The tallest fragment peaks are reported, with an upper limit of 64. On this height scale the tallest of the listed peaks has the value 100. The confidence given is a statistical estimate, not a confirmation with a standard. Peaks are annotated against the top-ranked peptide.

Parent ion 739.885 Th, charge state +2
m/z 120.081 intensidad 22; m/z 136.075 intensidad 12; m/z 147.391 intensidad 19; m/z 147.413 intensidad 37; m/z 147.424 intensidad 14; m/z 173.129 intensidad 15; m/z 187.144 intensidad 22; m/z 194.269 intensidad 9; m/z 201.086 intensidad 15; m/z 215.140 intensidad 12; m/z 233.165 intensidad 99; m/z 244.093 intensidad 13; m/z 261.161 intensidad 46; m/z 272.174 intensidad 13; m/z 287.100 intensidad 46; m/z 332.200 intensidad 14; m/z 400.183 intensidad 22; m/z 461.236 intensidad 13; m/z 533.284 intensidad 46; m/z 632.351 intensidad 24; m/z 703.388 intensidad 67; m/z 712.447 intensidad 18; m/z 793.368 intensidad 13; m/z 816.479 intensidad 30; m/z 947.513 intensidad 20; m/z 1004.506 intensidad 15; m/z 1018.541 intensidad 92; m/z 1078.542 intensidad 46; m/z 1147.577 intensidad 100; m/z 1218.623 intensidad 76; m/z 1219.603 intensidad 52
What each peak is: y_2 272.17; y_5 533.28; y_6 632.35; y_7 703.39; y_8 816.48; y_10 1018.54; y_11 1147.58; y_12 1218.62; b_2 261.16; b_3 332.20; b_4 461.24; a_2 233.17; AE internal 201.09; immonium F 120.08
Putative peptide: LFAESDLAVGGFPR [99%]
PTMs: none
Formula: C68H103N17O20
Intensity explained: 63%
Cleavages seen: 8 of 13
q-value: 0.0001
Measured neutral mass: 1477.755 Da

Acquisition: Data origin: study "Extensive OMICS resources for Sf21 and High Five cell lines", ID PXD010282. Species in the dataset: Spodoptera frugiperda and Trichoplusia ni. The proteins were cleaved with trypsin. Fragment m/z values are singly charged equivalents where a charge could be assigned, and as recorded otherwise.